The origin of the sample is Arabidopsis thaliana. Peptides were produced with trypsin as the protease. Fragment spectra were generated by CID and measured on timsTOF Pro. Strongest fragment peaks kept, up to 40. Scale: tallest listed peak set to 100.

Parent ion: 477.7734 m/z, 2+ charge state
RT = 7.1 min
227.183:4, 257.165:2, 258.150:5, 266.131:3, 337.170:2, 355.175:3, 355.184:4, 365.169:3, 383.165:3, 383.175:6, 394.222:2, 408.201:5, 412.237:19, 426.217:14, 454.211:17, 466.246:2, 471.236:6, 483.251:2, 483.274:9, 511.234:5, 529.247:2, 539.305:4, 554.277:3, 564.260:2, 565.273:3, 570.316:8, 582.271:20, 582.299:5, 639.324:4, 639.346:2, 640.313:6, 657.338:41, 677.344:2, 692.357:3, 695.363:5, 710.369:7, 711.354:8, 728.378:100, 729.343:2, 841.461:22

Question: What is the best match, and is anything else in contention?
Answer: LLASSAHQK
Probability correct: 99%

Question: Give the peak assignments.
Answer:
y7 728.38
y6 657.34
y8 841.46
y3 412.24
y4 483.27
y5 570.32
y7-NH3 711.35
y7-H2O 710.37
internal SSAH 383.18
y6-NH3 640.31
y2-NH3 258.15
b2 227.18
y6-H2O 639.32
y4-NH3 466.25
y3-H2O 394.22
y2-H2O 257.17

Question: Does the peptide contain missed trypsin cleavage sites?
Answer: The peptide contains none.

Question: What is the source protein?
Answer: Histone-lysine N-methyltransferase ASHR2 (ASHR2, Q9ZUM9), residues 66 to 74 (not unique: other genes encoding it, 3).

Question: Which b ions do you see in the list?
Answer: b2.

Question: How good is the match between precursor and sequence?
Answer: Theoretical m/z = 477.7720, thus error = +2.9 ppm.